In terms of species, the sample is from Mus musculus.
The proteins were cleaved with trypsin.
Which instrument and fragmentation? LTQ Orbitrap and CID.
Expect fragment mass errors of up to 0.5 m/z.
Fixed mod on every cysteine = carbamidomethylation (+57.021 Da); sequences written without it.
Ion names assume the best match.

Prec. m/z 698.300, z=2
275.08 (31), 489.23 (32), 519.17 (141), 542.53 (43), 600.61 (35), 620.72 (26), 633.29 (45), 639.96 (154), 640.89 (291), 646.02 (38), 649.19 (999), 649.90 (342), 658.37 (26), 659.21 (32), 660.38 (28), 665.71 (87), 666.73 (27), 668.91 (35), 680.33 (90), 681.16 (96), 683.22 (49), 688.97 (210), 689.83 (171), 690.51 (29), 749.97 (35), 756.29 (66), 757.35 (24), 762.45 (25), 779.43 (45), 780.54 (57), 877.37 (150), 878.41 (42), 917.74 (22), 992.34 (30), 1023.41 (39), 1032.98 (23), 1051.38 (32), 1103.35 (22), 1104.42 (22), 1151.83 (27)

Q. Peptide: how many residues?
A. Residues: 12.

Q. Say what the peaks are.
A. 542.53 [y(5)] | 780.54 [y(7)] | 877.37 [y(8)] | 519.17 [b(4)] | 762.45 [y(7)-18] | 779.43 [y(8)-98] | 756.29 [b(7)-98] | 1023.41 [b(10)-98] | 649.19 [parent-98^2+] | 757.35 [b(7)-98 isotope] | 878.41 [y(8) isotope]

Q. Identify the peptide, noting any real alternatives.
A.
- NCEDPAS[+79.9663]PVAKK | 99%

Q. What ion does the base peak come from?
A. m/z 649.19, ion parent-98^2+, the whole peptide after loss of phosphoric acid.

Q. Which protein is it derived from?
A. tRNA-specific adenosine deaminase 1 (Adat1, Q9JHI2), residues 185 to 196.

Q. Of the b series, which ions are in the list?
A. b4.